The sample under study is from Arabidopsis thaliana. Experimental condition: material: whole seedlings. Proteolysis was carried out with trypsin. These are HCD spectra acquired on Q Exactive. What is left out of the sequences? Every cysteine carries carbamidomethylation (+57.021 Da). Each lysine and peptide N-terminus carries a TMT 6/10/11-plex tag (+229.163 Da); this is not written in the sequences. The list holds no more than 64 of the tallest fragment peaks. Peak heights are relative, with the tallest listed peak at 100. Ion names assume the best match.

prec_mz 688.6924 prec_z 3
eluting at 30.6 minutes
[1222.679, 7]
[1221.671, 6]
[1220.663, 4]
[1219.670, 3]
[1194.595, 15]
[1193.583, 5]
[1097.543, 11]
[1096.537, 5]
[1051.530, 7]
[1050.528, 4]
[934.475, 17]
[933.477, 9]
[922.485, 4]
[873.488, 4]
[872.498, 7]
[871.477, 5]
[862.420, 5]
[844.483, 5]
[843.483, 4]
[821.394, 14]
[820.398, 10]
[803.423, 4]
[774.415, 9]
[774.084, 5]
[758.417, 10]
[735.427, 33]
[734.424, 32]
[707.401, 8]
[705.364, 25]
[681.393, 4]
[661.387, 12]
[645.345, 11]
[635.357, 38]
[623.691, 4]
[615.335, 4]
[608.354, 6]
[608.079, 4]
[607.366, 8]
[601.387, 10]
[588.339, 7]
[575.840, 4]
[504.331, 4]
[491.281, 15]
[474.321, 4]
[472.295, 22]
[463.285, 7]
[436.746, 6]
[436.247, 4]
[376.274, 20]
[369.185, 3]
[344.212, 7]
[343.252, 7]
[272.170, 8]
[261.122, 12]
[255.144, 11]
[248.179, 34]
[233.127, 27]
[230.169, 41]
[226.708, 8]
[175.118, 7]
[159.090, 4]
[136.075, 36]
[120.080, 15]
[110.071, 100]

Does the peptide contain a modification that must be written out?
Nope.

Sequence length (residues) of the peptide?
15 amino acid residues.

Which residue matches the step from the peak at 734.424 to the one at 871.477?
The gap comes to 137.053. The residue that fits is histidine (H), residue mass 137.059.

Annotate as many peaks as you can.
110.07 [immonium H], 136.08 [immonium Y], 175.12 [y1], 230.17 [whole tag], 233.13 [int. PY-CO], 255.14 [y2-NH3], 261.12 [int. PY], 272.17 [y2], 343.25 [b1], 369.19 [y3-NH3], 436.25 [b5++], 472.30 [b2], 607.37 [a3], 635.36 [b3], 705.36 [y6], 734.42 [b4], 820.40 [y7], 843.48 [a5], 871.48 [b5], 933.48 [y8], 1096.54 [y9], 1193.58 [y10]

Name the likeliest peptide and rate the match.
LEYVHPYLDGVYNPR
Assignment confidence: 99%